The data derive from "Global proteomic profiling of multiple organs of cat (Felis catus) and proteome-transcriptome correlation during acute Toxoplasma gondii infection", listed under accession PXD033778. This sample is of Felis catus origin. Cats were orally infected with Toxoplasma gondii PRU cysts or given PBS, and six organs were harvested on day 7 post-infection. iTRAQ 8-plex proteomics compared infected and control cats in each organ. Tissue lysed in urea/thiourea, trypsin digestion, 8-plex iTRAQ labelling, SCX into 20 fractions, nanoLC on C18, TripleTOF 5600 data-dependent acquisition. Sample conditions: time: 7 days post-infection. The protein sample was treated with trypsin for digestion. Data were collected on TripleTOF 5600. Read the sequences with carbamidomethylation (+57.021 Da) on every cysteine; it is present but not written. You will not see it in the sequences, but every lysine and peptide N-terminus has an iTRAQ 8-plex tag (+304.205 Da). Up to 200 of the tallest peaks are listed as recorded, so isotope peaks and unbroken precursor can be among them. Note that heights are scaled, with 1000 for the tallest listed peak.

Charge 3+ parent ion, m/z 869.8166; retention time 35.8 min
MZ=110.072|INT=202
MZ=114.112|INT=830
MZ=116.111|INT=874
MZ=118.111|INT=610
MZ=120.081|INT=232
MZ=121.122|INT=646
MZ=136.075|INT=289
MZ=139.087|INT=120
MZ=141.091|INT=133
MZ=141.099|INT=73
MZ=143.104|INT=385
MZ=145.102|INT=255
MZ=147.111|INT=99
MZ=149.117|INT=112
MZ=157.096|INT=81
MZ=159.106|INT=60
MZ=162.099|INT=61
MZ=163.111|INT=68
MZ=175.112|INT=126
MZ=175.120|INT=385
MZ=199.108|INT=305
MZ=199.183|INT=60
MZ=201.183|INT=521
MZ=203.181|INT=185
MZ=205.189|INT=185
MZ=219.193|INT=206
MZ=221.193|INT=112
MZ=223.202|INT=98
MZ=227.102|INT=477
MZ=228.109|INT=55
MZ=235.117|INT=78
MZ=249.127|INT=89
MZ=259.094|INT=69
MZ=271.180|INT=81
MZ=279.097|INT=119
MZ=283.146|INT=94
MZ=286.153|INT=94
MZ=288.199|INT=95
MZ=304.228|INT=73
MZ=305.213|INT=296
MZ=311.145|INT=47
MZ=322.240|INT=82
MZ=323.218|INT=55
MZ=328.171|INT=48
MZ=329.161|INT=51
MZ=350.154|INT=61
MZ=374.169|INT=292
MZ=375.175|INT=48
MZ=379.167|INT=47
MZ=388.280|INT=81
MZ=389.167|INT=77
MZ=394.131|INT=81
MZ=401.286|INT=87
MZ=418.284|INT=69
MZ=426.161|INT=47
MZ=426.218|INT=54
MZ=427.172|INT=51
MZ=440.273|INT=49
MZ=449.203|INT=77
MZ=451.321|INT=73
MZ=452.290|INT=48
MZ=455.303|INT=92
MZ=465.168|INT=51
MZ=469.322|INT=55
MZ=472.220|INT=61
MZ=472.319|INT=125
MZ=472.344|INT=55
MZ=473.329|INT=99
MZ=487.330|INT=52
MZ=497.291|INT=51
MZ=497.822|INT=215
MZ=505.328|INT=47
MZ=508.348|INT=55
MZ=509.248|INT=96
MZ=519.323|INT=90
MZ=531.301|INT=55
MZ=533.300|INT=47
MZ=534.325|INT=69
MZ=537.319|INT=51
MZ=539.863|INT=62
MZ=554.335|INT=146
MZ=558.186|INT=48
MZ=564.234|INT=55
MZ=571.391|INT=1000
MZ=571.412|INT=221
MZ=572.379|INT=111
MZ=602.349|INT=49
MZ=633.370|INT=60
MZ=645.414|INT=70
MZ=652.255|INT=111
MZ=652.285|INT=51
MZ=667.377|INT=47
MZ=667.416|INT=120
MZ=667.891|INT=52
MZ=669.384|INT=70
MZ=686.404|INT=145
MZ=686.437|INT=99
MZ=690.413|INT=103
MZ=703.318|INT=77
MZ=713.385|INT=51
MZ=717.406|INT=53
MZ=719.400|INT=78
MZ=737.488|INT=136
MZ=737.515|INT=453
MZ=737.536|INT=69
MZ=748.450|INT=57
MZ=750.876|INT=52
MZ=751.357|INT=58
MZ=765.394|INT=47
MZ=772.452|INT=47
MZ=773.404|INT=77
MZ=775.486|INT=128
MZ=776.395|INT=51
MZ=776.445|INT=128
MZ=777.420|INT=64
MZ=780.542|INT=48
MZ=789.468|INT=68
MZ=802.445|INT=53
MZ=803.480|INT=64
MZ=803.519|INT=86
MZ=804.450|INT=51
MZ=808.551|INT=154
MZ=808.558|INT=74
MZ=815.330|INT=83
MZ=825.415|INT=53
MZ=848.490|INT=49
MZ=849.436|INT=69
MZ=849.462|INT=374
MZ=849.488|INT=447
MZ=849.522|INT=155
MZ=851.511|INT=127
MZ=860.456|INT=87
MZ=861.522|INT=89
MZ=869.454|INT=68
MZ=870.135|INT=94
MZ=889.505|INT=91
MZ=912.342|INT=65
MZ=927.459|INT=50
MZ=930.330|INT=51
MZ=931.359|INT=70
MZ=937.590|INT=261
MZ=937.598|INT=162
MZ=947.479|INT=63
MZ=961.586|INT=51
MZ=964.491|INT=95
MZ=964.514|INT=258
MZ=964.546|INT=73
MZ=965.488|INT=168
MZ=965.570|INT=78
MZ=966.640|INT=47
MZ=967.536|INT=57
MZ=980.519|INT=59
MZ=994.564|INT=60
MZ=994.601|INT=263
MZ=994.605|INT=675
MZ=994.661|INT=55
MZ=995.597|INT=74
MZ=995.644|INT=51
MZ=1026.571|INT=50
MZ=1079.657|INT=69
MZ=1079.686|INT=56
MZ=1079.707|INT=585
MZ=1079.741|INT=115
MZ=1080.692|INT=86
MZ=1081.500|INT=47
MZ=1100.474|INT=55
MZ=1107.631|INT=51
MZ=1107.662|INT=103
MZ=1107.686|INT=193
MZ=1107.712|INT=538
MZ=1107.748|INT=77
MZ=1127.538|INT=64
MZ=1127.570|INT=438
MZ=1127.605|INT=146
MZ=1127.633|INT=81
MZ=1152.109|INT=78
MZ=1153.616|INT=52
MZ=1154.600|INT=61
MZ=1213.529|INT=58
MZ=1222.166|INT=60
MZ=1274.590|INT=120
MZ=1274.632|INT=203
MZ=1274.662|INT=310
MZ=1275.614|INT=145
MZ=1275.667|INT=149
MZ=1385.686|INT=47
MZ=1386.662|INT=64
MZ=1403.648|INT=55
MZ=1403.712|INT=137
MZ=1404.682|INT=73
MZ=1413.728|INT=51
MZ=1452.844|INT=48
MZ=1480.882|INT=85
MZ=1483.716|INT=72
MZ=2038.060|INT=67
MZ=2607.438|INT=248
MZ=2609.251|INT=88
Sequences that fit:
* KAEGIPEFYDYDVALIR (0.99)
Modifications: only the fixed ones | Explained intensity: 40% | Bond coverage: 16 of 16 | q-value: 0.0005 | Protein's organism: Felis catus | Neutral mass: 2606.428 Da
Peaks accounted for:
mz,ion
114.112,reporter ion
116.111,reporter ion
118.111,reporter ion
121.122,reporter ion
136.075,imm(Y)
175.120,y1
271.180,y2-NH3
288.199,y2
305.213,tag ion
374.169,int(PEF)
375.175,int(PEF) 13C
401.286,y3
449.203,int(YDVA)
455.303,y4-NH3
472.319,y4
571.391,y5
652.255,int(PEFYD)
669.384,y6-NH3
686.404,y6
737.515,b1
750.876,y12^2
780.542,a2
808.551,b2
849.488,y7
927.459,y16-NH3^2
937.590,b3
947.479,y8-NH3
964.514,y8
994.605,b4
1079.707,a5
1107.686,b5
1127.570,y9
1152.109,b15-NH3^2
1274.632,y10
1385.686,y11-H2O
1386.662,y11-NH3
1403.712,y11
1480.882,b8
1483.716,y12-NH3